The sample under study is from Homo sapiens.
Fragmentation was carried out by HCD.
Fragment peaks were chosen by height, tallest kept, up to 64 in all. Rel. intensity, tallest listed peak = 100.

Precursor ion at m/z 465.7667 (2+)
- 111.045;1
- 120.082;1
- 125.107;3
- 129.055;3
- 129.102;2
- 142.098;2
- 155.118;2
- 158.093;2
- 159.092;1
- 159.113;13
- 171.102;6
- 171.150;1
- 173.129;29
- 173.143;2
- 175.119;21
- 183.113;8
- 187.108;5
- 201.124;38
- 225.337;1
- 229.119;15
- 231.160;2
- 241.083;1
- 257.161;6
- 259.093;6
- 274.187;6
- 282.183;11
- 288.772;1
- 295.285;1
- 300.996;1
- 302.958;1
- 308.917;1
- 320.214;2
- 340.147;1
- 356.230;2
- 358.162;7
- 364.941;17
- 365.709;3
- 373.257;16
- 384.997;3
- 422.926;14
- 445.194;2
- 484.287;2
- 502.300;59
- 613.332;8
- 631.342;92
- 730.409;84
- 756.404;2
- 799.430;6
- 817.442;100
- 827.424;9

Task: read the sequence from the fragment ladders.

The precursor has m/z 465.7667 and charge 2+, which gives a neutral mass of 929.519 Da.

y ions, from the C-terminus, starting at water plus a proton (19.018):
y1 175.119: +156.101 = R
y2 274.187: +99.068 = V
y3 373.257: +99.070 = V
y4 502.300: +129.043 = E
y5 631.342: +129.042 = E
y6 730.409: +99.067 = V
y7 817.442: +87.033 = S
Taking the last y ion from MH+ leaves 113.08 = L/I

The matched sequence, LSVEEVVR, has a theoretical mass of 929.518 Da. Caveat: nothing in these steps tells L from I.

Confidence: 99%
Fragment annotation:
- y1-NH3, 158.09
- internal-SV-CO, 159.11
- a2, 173.13
- y1, 175.12
- b2-H2O, 183.11
- internal-SV, 187.11
- b2, 201.12
- internal-VE, 229.12
- internal-EE-H2O, 241.08
- y2-NH3, 257.16
- internal-EE, 259.09
- y2, 274.19
- b3-H2O, 282.18
- y3-NH3, 356.23
- internal-VEE, 358.16
- y6 2+, 365.71
- y3, 373.26
- internal-SVEE, 445.19
- y4-H2O, 484.29
- y4, 502.30
- y5-H2O, 613.33
- y5, 631.34
- y6, 730.41
- y7-H2O, 799.43
- y7, 817.44